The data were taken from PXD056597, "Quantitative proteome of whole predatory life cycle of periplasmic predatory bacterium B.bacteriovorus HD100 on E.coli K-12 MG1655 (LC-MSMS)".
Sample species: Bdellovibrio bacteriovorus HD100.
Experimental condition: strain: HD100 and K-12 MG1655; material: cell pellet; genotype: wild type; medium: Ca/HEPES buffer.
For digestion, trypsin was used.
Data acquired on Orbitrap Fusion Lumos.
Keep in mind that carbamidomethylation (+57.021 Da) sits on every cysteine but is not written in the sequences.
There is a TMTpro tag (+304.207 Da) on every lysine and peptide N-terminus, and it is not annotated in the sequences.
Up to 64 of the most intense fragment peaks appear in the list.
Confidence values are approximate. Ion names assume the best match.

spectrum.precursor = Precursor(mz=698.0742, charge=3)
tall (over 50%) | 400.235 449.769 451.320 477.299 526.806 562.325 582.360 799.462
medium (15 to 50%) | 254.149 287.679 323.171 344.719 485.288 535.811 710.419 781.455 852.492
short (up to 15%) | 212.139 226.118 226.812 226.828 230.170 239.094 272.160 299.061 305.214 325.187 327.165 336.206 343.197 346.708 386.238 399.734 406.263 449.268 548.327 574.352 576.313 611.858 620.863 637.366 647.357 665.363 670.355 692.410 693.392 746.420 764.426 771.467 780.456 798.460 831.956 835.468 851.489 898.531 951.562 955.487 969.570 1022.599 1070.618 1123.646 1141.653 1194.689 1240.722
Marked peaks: 451.32 y1 +K, 582.36 y2 +M, 710.42 y3 +Q, 781.46 y4 +A, 852.49 y5 +A, 951.56 y6 +V, 1022.60 y7 +A, 1123.65 y8 +T, 562.33 y8^2, 1194.69 y9 +A, 406.26 b1 +T, 477.30 b2 +A, 574.35 b3 +P, 799.46 b5 +PQ, 898.53 b6 +V, 969.57 b7 +A, 1070.62 b8 +T, 1141.65 b9 +A, 1240.72 b10 +V, 692.41 y3-18, 693.39 y3-17, 764.43 y4-17, 835.47 y5-17, 771.47 a5, 226.12 int. PQ, 254.15 int. VAT-18, 272.16 int. VAT, 323.17 int. PPQ, 325.19 int. PQV, 343.20 int. VATA, 305.21 whole tag
Call: TAPPQVATAVAAQMK (0.99)
Mods: only the fixed ones; Molecular formula: C80[13C]14H160N20[15N]4O26S; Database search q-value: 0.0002; Protein: Arginine--tRNA ligase (argS, Q6MLI2); Position in protein: 61-75; Precursor neutral mass: 2091.201 Da